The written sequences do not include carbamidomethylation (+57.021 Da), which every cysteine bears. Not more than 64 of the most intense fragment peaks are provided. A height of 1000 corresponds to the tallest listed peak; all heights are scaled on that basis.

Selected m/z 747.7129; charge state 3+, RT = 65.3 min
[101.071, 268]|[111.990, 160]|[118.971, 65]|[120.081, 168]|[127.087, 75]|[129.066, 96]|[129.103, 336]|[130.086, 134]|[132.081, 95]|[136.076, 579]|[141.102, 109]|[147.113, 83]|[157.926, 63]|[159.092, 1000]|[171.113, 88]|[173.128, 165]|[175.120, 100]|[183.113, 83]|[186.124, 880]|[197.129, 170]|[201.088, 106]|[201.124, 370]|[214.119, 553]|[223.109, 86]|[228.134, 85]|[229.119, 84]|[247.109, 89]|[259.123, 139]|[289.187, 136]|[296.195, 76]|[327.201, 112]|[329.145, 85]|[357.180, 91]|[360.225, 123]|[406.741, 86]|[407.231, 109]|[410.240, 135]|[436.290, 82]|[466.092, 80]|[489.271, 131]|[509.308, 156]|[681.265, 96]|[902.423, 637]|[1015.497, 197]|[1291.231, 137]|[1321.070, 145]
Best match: NVLTVQAEQGWISYYEAAAK, probable, 90%
Modified residues: none
Formula: C102H153N25O32
Precursor error: +2.5 ppm
Bonds covered: 8 of 19
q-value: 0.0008
Source protein: Family 1 extracellular solute-binding protein (TPE_2451, S5ZWW4)
Position in protein: 36-55
Peak labels:
[101.071, 268] (imm(Q))|[111.990, 160] (unassigned)|[118.971, 65] (unassigned)|[120.081, 168] (unassigned)|[127.087, 75] (unassigned)|[129.066, 96] (unassigned)|[129.103, 336] (y1-H2O+)|[130.086, 134] (y1-NH3+)|[132.081, 95] (unassigned)|[136.076, 579] (imm(Y))|[141.102, 109] (unassigned)|[147.113, 83] (y1+)|[157.926, 63] (unassigned)|[159.092, 1000] (imm(W))|[171.113, 88] (unassigned)|[173.128, 165] (unassigned)|[175.120, 100] (unassigned)|[183.113, 83] (unassigned)|[186.124, 880] (a2+)|[197.129, 170] (unassigned)|[201.088, 106] (internal-AE)|[201.124, 370] (y2-NH3+)|[214.119, 553] (b2+)|[223.109, 86] (unassigned)|[228.134, 85] (internal-VQ)|[229.119, 84] (unassigned)|[247.109, 89] (unassigned)|[259.123, 139] (unassigned)|[289.187, 136] (y3+)|[296.195, 76] (unassigned)|[327.201, 112] (b3+)|[329.145, 85] (internal-QAE)|[357.180, 91] (unassigned)|[360.225, 123] (y4+)|[406.741, 86] (unassigned)|[407.231, 109] (unassigned)|[410.240, 135] (b4-H2O+)|[436.290, 82] (unassigned)|[466.092, 80] (unassigned)|[489.271, 131] (y5+)|[509.308, 156] (b5-H2O+)|[681.265, 96] (unassigned)|[902.423, 637] (y8+)|[1015.497, 197] (y9+)|[1291.231, 137] (unassigned)|[1321.070, 145] (unassigned)

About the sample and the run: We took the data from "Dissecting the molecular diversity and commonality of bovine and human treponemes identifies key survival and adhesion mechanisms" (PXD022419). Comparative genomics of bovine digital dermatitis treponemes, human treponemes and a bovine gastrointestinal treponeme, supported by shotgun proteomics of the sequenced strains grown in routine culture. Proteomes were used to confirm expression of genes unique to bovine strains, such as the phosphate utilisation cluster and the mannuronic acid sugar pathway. Protein digestion was performed with trypsin. Analysis was carried out on Q Exactive.